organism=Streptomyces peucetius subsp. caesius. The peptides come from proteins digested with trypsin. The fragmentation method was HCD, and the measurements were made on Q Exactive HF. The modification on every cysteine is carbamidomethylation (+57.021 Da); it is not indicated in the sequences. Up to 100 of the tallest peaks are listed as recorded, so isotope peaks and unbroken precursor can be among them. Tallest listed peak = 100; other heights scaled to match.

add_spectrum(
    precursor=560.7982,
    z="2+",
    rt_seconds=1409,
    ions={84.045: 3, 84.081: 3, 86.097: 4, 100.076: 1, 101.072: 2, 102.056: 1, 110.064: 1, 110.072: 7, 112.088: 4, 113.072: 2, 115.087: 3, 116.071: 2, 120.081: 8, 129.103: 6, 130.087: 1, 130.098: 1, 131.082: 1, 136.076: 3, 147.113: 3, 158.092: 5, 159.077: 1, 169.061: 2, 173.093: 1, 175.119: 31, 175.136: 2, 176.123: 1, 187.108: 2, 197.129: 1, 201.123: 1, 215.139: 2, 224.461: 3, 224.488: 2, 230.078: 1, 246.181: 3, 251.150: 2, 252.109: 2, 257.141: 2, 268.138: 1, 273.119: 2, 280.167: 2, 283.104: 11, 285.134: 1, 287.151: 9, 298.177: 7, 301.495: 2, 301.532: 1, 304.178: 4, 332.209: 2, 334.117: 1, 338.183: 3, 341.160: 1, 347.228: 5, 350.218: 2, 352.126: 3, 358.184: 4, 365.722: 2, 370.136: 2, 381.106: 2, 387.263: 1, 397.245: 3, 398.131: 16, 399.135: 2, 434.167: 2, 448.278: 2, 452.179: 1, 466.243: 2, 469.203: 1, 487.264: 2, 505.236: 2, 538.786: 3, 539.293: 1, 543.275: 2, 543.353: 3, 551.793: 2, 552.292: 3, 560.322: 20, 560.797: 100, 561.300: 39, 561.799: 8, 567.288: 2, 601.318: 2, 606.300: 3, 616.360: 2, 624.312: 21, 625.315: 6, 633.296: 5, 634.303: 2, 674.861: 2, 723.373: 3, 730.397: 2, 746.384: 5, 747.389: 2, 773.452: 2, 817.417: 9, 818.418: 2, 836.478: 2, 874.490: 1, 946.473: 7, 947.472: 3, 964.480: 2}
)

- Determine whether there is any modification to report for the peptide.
  Modifications to report: none.

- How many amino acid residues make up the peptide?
  A total of 11 residues.

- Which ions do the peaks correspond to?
  175.119 y1, 505.236 y5, 633.296 y7, 746.384 y8, 817.417 y9, 487.264 y10 2+, 304.178 b2, 616.360 b6, 730.397 b8, 946.473 b10, 158.092 y1-NH3, 273.119 y2-NH3, 287.151 b2-NH3, 358.184 b3-NH3, 551.793 precursor-H2O 2+, 552.292 precursor-NH3 2+, 560.797 precursor 2+, 86.097 imm L/I, 112.088 imm R-NH3, 120.081 imm F, 176.123 y1 isotope, 561.300 precursor 2+ isotope, 561.799 precursor 2+ 2nd isotope, 634.303 y7 isotope, 747.389 y8 isotope, 818.418 y9 isotope, 947.472 b10 isotope

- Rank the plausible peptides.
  {"FRALGAGGTDR": "99%"}